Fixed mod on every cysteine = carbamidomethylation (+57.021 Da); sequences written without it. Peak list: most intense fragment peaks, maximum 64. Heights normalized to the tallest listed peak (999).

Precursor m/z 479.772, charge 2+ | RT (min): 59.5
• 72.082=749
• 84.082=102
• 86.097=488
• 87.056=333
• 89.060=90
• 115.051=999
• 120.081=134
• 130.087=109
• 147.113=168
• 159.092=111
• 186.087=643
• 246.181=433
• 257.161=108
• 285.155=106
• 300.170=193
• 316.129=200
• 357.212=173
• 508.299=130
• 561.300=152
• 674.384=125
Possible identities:
1) [Carbamyl]-AAVLWEVK - good
Theoretical neutral mass: 957.5284 Da
Explained intensity: 94%
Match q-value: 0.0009
Source protein: All-trans-retinol dehydrogenase [NAD(+)] ADH1B (ADH1B, P00325)
Protein's organism: Homo sapiens
Order taken from the database: W5-E6
Annotation: b_1 115.051; imm. V 72.082; b_2 186.087; imm. L/I 86.097; y_2 246.181; a_1 87.056; int. WE 316.129; int. LW 300.170; y_3-H2O 357.212; y_1 147.113; y_4 561.300; y_5 674.384; imm. W 159.092; y_1-NH3 130.087; a_3 257.161; b_3 285.155; imm. K-NH3 84.082

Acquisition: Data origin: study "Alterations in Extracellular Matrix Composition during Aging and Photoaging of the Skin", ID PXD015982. In terms of species, the sample is from Homo sapiens. The study examines how intrinsic aging and photoaging change the proteomic composition of the human dermal extracellular matrix. Skin from six donors in two groups (likely young and aged) was sampled at the hip, the inner arm (sun-protected) and the forearm (sun-exposed). Each sample was split into sequential cellular, soluble ECM and insoluble ECM fractions, which were analysed separately. Experimental condition: material: skin, hip; extract: cellular fraction (NaCl/CHAPS). Proteins were digested with trypsin. Instrument = LTQ Orbitrap Velos.